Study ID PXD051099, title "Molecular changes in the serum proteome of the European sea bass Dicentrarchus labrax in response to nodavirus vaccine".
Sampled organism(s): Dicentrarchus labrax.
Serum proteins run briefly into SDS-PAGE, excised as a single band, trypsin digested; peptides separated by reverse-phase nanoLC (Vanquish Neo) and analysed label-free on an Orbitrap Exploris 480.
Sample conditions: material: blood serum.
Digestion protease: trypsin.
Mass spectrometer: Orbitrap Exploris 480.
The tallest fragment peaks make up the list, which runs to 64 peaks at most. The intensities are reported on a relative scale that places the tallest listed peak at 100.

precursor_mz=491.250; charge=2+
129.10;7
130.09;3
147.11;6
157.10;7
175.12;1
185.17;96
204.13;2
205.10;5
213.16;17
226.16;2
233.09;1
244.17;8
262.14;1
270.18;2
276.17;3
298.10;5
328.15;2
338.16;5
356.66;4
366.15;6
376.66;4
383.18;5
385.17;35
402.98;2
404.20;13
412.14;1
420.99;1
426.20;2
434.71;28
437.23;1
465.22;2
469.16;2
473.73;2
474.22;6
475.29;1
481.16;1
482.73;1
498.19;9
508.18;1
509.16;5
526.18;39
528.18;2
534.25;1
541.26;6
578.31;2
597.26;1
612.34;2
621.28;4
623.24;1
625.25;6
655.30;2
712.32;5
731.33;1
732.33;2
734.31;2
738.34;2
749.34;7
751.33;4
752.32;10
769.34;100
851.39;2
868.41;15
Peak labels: 147.11 -> y1; 244.17 -> y2; 404.20 -> y3; 541.26 -> y4; 655.30 -> y5; 328.15 -> y5++; 712.32 -> y6; 356.66 -> y6++; 769.34 -> y7; 385.17 -> y7++; 868.41 -> y8; 434.71 -> y8++; 213.16 -> b2; 270.18 -> b3; 578.31 -> b6; 738.34 -> b7; 129.10 -> y1-H2O; 130.09 -> y1-NH3; 226.16 -> y2-H2O; 752.32 -> y7-NH3; 376.66 -> y7-NH3++; 851.39 -> y8-NH3; 426.20 -> y8-NH3++; 185.17 -> a2; 157.10 -> int(VG); 298.10 -> int(HC[Carbamidomethyl]); 366.15 -> int(GGNH); 412.14 -> int(NHC[Carbamidomethyl]); 469.16 -> int(GNHC[Carbamidomethyl])
What it could be:
1. LVGGNHC[Carbamidomethyl]PK (secure)
Calculated monoisotopic mass: 980.4862 Da
Intensity explained: 76%
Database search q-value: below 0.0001
Measured neutral mass: 980.485 Da
Order taken from the database: none